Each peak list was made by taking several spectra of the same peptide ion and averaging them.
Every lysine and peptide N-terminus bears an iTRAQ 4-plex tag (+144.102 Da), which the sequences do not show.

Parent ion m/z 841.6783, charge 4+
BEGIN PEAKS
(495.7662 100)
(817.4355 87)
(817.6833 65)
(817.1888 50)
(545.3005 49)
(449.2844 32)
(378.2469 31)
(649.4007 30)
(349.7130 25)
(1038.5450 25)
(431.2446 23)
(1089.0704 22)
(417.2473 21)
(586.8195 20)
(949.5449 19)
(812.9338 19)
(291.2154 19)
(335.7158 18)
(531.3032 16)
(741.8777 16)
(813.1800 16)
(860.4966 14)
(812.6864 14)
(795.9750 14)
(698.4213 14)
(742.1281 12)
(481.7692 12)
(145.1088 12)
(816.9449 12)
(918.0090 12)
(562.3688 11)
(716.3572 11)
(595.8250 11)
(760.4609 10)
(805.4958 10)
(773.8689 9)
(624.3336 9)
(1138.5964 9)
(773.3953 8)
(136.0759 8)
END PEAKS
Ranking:
1. SKGHYEVTGS(ph)DDEAGKLQGSGVSLASK 0.75
2. SKGHYEVT(ph)GSDDEAGKLQGSGVSLASK 0.20
Peak annotations under the best match: 495.77 (b6²⁺) | 817.44 (parent-H3PO4⁴⁺ M+1) | 817.68 (parent-H3PO4⁴⁺ M+2) | 817.19 (parent-H3PO4⁴⁺) | 545.30 (b7²⁺) | 449.28 (y3) | 378.25 (y2) | 649.40 (y5) | 349.71 (b4²⁺) | 431.24 (b5²⁺) | 1089.07 (y20-H3PO4²⁺) | 586.82 (b8-H2O²⁺) | 949.54 (y9) | 291.22 (y1) | 860.50 (y15²⁺) | 795.98 (y14²⁺) | 698.42 (b4) | 145.11 (whole tag) | 918.01 (y16²⁺) | 562.37 (y4) | 716.36 (b11-H3PO4²⁺) | 595.83 (b8²⁺) | 760.46 (y13²⁺) | 805.50 (y7) | 773.87 (b12-H3PO4²⁺) | 624.33 (b9²⁺) | 1138.60 (y21-H3PO4²⁺) | 136.08 (immonium Y)

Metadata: Source organism: Mus musculus. The technique used to fragment the peptides was HCD.